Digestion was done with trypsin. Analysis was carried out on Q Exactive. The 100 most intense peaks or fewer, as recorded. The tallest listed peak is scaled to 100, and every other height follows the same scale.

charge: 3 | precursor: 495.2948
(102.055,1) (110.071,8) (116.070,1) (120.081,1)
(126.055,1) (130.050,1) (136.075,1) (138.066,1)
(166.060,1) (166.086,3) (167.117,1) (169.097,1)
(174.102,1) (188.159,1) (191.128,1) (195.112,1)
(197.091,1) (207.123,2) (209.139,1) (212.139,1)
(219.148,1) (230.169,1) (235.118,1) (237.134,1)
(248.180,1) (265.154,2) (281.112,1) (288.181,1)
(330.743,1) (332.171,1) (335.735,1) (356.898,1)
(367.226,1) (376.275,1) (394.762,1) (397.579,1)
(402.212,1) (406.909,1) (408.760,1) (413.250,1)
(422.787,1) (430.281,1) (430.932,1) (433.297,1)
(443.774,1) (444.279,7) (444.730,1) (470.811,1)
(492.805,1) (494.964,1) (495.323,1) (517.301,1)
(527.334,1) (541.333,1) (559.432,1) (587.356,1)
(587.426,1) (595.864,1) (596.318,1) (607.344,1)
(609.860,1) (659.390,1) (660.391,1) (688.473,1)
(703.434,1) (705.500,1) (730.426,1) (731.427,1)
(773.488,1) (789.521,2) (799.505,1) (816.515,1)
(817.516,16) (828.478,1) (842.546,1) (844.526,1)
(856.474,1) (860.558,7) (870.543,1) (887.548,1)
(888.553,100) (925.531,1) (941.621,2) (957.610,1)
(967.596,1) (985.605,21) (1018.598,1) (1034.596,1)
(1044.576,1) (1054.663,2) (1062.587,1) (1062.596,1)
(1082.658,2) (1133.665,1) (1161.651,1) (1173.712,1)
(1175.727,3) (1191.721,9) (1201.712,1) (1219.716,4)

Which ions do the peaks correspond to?
166.086 [y1]; 265.154 [y2]; 402.212 [y3]; 596.318 [y5]; 587.426 [b1]; 688.473 [b2]; 817.516 [b3]; 888.553 [b4]; 985.605 [b5]; 1082.658 [b6]; 1219.716 [b7]; 335.735 [b2-H2O^2]; 799.505 [b3-H2O]; 870.543 [b4-H2O]; 967.596 [b5-H2O]; 1201.712 [b7-H2O]; 559.432 [a1]; 789.521 [a3]; 860.558 [a4]; 957.610 [a5]; 1054.663 [a6]; 1191.721 [a7]; 167.117 [internal-PP-CO]; 169.097 [internal-AP]; 195.112 [internal-PP]; 207.123 [internal-PH-CO]; 209.139 [internal-HV-CO]; 235.118 [internal-PH]; 237.134 [internal-HV]; 332.171 [internal-PPH]; 102.055 [imm(E)]; 110.071 [imm(H)]; 120.081 [imm(F)]; 230.169 [tag ion]

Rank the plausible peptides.
(tmt)-K(tmt)TEAPPHVF [0.99]

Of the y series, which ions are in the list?
y1, y2, y3 and y5.

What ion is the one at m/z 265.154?
The m/z 265.154 peak is y2, meaning the last 2 residues (VF), charge 1+.